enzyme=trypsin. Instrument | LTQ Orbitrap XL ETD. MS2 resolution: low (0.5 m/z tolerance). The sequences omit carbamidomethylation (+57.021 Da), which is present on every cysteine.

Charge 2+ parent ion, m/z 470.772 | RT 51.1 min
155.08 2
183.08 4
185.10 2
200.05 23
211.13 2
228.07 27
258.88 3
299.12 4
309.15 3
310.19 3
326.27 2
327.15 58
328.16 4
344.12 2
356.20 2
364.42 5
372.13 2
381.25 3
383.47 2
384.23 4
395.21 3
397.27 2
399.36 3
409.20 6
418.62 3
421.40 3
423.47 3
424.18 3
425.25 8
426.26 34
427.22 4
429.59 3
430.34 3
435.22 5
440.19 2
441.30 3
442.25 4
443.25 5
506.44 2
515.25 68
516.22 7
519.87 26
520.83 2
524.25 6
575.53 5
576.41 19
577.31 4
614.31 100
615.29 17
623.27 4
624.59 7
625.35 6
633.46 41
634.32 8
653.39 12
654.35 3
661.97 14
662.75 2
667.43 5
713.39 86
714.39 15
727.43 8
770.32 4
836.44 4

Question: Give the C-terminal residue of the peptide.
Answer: R, that is, arginine.

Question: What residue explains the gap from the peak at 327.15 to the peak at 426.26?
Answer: Measured gap 99.11 versus residue mass 99.07: a match to valine (V).

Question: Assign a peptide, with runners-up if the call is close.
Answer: NLVVPGWR - firm, 98%

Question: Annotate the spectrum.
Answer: 200.05 = a2; 211.13 = b2-NH3; 228.07 = b2; 309.15 = b3-H2O; 327.15 = b3; 344.12 = y2-NH3; 409.20 = b4-NH3; 426.26 = b4; 427.22 = b4 isotope; 515.25 = y4; 516.22 = y4 isotope; 614.31 = y5; 615.29 = y5 isotope; 713.39 = y6; 714.39 = y6 isotope